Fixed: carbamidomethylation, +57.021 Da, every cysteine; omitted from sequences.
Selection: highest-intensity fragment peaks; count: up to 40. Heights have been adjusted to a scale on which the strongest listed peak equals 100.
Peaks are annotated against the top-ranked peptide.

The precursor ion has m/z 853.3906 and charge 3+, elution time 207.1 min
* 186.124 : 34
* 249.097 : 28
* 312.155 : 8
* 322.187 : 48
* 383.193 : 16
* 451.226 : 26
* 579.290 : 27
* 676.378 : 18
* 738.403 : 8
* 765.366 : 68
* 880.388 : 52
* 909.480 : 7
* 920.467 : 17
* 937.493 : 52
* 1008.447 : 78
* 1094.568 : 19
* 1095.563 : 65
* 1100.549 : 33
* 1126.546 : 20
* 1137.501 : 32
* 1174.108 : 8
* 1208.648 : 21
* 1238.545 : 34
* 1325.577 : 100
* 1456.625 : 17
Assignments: {"322.19": "y2 +FR", "451.23": "y3 +E", "579.29": "y4 +Q", "765.37": "y5 +W", "383.19": "y5²⁺", "880.39": "y6 +D", "1008.45": "y7 +Q", "676.38": "b6", "937.49": "b8 +FN", "1100.55": "b9 +Y", "249.10": "b2-NH3", "920.47": "b8-NH3"}
Best candidate: QHPSILFNYM[+15.9949]STDQDWQEFR
Certainty: fairly confident
Theoretical neutral mass: 2557.1332 Da | Precursor error: +6.5 ppm | Explained intensity: 55% | Backbone bonds with an ion: 9 of 19 | From protein: Oxygen-dependent choline dehydrogenase (betA, A0A0P7DRA4) | Position in protein: 408-427 | Organism: Pseudomonas putida | Order not fixed by the main ion series: Q1-L6, F7-N8, M10-D13, F19-R20

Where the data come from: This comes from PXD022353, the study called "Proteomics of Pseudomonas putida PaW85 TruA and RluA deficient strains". The material is from Pseudomonas putida KT2440. Sample conditions: strain: PaW85 (KT2440 isogenic); material: whole cells; genotype: truA deletion; medium: M9 glucose + casamino acids; time: mid-log phase. Protein cleavage by trypsin. Acquisition was done on LTQ Orbitrap XL.